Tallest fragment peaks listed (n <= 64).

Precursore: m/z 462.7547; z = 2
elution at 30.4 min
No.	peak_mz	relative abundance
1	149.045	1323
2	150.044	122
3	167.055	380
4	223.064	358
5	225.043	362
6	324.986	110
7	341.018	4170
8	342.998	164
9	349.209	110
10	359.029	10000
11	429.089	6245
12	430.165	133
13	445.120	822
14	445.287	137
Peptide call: SDLFITTK
Confidence in the match: tentative, 60%
Runners-up: something unlisted (tentative, 40%)
Precursor neutral mass: 923.495 Da
Fragment ions: 349.21 = y3

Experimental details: Digest: trypsin. Peptides were fragmented with HCD and the spectra were recorded on LTQ Orbitrap Elite.